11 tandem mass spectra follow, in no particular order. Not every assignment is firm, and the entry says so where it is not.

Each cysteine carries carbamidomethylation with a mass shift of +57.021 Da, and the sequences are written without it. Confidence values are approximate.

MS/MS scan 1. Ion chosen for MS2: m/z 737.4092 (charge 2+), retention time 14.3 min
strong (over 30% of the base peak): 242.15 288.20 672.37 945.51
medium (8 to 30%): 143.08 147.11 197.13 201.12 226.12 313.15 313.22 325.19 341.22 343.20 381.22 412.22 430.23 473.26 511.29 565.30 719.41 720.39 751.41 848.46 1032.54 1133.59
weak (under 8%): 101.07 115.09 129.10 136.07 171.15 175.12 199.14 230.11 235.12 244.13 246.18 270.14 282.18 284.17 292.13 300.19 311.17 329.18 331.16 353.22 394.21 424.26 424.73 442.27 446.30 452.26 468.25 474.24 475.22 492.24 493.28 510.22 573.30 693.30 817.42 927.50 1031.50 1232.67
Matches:
* AAVVTSPPPTTAPHK (99%)
Measured neutral mass: 1472.804 Da
Residues the ladder does not order: P9-T11, P13-H14
Peaks accounted for: 115.09 (a2), 129.10 (y1-H2O), 143.08 (b2), 147.11 (y1), 171.15 (VV-CO internal), 199.14 (VV internal), 201.12 (VT internal), 235.12 (PH internal), 242.15 (b3), 270.14 (TAP internal), 282.18 (VVT-H2O internal), 300.19 (VVT internal), 313.22 (a4), 341.22 (b4), 381.22 (y3), 424.26 (b5-H2O), 424.73 (y8++), 442.27 (b5), 452.26 (y4), 468.25 (PPTTA internal), 473.26 (y9++), 511.29 (b6-H2O), 565.30 (PPPTTA internal), 751.41 (y7), 848.46 (y8), 927.50 (y9-H2O), 945.51 (y9), 1032.54 (y10), 1133.59 (y11), 1232.67 (y12)

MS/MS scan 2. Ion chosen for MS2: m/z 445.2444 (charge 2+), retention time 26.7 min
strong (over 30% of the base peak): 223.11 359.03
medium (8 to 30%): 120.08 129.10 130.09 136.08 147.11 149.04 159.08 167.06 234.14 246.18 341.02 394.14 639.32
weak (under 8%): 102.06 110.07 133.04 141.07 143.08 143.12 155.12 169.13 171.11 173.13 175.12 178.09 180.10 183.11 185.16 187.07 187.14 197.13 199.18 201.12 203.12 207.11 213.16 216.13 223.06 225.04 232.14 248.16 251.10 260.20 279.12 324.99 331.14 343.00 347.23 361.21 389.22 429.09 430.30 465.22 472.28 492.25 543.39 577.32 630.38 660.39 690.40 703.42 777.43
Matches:
* DACLGIIK (90%)
Measured neutral mass: 888.474 Da
Residues the ladder does not order: D1-A2, G5-I6
Peaks accounted for: 129.10 (y1-H2O), 130.09 (y1-NH3), 133.04 (immonium C(cam)), 147.11 (y1), 159.08 (a2), 187.07 (b2), 260.20 (y2), 430.30 (y4), 543.39 (y5), 703.42 (y6)

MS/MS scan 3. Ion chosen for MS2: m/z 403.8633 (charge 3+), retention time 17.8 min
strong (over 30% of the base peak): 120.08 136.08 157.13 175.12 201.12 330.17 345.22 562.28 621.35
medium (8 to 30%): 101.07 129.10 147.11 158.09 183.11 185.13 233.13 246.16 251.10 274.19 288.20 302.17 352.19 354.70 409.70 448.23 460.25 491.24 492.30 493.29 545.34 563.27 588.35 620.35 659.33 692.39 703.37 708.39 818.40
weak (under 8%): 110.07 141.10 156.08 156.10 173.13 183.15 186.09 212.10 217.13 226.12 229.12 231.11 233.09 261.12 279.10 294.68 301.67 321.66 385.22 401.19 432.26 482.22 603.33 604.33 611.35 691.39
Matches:
* DLYDDKDGLR (99%)
Measured neutral mass: 1208.568 Da
Residues the ladder does not order: D1-L2
Peaks accounted for: 136.08 (immonium Y), 158.09 (y1-NH3), 175.12 (y1), 201.12 (a2), 229.12 (b2), 288.20 (y2), 294.68 (y5++), 345.22 (y3), 352.19 (y6++), 401.19 (y7-NH3++), 409.70 (y7++), 460.25 (y4), 491.24 (y8++), 588.35 (y5), 703.37 (y6), 818.40 (y7)

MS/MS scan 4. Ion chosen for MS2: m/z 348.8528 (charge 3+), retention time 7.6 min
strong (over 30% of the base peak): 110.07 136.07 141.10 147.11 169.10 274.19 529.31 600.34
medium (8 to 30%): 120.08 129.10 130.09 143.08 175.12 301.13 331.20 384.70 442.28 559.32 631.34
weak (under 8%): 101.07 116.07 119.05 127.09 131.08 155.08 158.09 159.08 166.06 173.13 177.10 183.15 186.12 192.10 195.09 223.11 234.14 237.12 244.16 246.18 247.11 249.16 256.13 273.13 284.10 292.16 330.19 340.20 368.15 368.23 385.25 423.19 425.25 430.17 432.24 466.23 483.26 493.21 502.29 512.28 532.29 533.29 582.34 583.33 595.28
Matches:
* IYHEQQVK (99%)
Measured neutral mass: 1043.537 Da
Residues the ladder does not order: none
Peaks accounted for: 101.07 (immonium Q), 110.07 (immonium H), 129.10 (y1-H2O), 130.09 (y1-NH3), 136.07 (immonium Y), 147.11 (y1), 246.18 (y2), 249.16 (a2), 384.70 (y6++), 430.17 (YHE internal), 466.23 (y7++), 502.29 (y4), 631.34 (y5)

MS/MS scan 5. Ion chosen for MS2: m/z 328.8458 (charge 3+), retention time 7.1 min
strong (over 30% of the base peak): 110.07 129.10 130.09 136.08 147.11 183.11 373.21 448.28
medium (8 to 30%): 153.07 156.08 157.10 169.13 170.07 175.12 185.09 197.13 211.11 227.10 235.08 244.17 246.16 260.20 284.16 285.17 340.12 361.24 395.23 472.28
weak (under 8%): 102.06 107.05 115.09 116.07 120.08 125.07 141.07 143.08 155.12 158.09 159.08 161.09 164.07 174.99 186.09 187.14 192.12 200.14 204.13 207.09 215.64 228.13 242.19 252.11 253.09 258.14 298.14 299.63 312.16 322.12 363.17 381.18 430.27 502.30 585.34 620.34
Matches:
* INHSSSLAR (70%)
Measured neutral mass: 983.516 Da
Peaks accounted for: 110.07 (immonium H), 158.09 (y1-NH3), 175.12 (y1), 200.14 (a2), 211.11 (b2-NH3), 228.13 (b2), 246.16 (y2), 620.34 (y6)

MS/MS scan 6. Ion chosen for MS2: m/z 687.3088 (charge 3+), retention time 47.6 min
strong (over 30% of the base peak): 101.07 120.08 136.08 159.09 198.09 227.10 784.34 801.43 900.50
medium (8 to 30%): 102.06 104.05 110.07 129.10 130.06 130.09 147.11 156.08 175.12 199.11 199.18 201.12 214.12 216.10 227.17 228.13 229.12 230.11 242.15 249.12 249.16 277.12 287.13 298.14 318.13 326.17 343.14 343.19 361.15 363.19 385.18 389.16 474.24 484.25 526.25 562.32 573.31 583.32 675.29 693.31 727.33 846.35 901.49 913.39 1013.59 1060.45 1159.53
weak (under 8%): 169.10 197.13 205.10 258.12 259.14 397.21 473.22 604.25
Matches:
* GSAAWMAPEVFEGSNYSEK (99%)
Measured neutral mass: 2058.905 Da
Residues the ladder does not order: G1-A3, P8-E9, S14-N15, S17-E18
Peaks accounted for: 102.06 (immonium E), 104.05 (immonium M), 120.08 (immonium F), 129.10 (y1-H2O), 130.09 (y1-NH3), 136.08 (immonium Y), 147.11 (y1), 159.09 (immonium W), 169.10 (AP internal), 198.09 (b3-H2O), 199.11 (PE-CO internal), 201.12 (EV-CO internal), 216.10 (b3), 227.10 (PE internal), 229.12 (EV internal), 230.11 (SAA internal), 249.12 (FE-CO internal), 259.14 (a4), 277.12 (FE internal), 287.13 (b4), 298.14 (APE internal), 318.13 (WM internal), 326.17 (PEV internal), 363.19 (y3), 389.16 (AWM internal), 397.21 (APEV internal), 473.22 (b5), 526.25 (y4), 604.25 (b6), 675.29 (b7), 693.31 (y12++), 727.33 (y6), 784.34 (y7), 913.39 (y8), 1060.45 (y9), 1159.53 (y10)

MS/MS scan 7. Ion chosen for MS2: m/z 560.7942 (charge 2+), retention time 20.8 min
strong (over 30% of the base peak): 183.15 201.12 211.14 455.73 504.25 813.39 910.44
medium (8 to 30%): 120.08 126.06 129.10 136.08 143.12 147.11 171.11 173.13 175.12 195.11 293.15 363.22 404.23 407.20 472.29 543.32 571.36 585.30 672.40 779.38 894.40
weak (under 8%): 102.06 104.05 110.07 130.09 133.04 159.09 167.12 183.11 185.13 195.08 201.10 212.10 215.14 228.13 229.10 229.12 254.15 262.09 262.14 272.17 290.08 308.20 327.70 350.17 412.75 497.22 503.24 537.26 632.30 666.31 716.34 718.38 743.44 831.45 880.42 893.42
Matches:
* LPPPMPPSER (99%)
Measured neutral mass: 1119.574 Da
Residues the ladder does not order: P6-E9
Peaks accounted for: 102.06 (immonium E), 104.05 (immonium M), 167.12 (PP-CO internal), 175.12 (y1), 183.15 (a2), 195.11 (PP internal), 211.14 (b2), 293.15 (y5++), 308.20 (b3), 407.20 (y7++), 455.73 (y8++), 504.25 (y9++), 585.30 (y5), 716.34 (y6), 813.39 (y7), 893.42 (y8-NH3), 910.44 (y8)

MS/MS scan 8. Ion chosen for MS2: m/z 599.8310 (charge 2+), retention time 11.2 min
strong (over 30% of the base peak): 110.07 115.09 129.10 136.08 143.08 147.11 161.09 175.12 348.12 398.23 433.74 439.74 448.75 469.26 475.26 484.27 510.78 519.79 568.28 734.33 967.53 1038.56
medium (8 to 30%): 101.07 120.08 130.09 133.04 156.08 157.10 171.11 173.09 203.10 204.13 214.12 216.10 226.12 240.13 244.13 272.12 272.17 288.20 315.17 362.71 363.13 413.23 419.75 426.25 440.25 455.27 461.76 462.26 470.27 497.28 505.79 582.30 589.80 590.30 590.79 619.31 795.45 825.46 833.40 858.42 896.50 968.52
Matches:
* TQLPGIQGAASR (60%)
Measured neutral mass: 1197.647 Da
Peaks accounted for: 101.07 (immonium Q), 175.12 (y1), 440.25 (b4), 497.28 (b5), 795.45 (b8)

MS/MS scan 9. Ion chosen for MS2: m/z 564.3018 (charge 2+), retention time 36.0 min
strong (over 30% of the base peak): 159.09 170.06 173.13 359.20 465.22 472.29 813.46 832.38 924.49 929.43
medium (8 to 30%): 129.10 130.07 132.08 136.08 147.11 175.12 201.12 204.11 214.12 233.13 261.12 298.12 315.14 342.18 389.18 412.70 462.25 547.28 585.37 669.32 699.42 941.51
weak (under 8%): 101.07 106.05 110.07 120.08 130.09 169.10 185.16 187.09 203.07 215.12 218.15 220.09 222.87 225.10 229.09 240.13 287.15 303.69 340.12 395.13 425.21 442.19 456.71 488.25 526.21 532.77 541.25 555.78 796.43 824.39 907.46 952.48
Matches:
* WQNNLLPSR (99%)
Measured neutral mass: 1126.589 Da
Residues the ladder does not order: P7-S8
Peaks accounted for: 101.07 (immonium Q), 159.09 (immonium W), 175.12 (y1), 287.15 (a2), 298.12 (b2-NH3), 315.14 (b2), 342.18 (y3-NH3), 359.20 (y3), 462.25 (y8-H2O++), 472.29 (y4), 526.21 (b4-NH3), 555.78 (precursor-NH3++), 585.37 (y5), 699.42 (y6), 796.43 (y7-NH3), 813.46 (y7), 924.49 (y8-NH3), 941.51 (y8)

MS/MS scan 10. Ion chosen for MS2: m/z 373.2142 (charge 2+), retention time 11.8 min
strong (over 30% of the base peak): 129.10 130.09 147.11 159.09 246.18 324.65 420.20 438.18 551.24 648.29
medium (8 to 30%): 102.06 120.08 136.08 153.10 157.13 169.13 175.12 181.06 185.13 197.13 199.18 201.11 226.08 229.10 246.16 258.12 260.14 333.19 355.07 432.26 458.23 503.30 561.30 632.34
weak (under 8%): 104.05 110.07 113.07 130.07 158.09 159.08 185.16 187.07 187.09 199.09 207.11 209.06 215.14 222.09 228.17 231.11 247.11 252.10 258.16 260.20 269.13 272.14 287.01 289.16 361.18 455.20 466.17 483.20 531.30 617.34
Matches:
* AILDASR (40%)
* IALSDAR (20%)
Another sequence also explains some of the peaks.
Measured neutral mass: 744.414 Da
Peaks accounted for under the best match: 157.13 (a2), 158.09 (y1-NH3), 175.12 (y1), 185.13 (b2), 333.19 (y3), 561.30 (y5)

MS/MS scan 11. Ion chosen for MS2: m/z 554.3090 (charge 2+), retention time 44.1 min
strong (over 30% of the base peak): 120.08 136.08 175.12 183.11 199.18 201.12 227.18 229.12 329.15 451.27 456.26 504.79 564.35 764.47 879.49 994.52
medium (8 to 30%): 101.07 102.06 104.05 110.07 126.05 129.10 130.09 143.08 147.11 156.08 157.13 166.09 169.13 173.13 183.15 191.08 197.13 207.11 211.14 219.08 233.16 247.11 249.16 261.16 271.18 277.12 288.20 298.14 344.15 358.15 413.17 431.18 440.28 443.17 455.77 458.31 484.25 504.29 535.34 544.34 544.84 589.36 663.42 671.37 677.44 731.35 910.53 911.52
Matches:
* LDDSLLYLR (90%)
Measured neutral mass: 1106.603 Da
Residues the ladder does not order: none
Peaks accounted for: 136.08 (immonium Y), 175.12 (y1), 201.12 (a2), 229.12 (b2), 271.18 (y2-NH3), 288.20 (y2), 344.15 (b3), 413.17 (b4-H2O), 431.18 (b4), 451.27 (y3), 564.35 (y4), 677.44 (y5), 764.47 (y6), 879.49 (y7), 994.52 (y8)

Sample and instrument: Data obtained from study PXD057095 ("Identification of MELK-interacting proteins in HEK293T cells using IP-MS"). The sample was sourced from Homo sapiens. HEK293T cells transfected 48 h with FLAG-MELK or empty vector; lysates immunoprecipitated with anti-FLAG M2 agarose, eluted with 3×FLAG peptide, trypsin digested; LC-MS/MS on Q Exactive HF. Protease used: trypsin. Instrument: Q Exactive HF; fragmentation: HCD.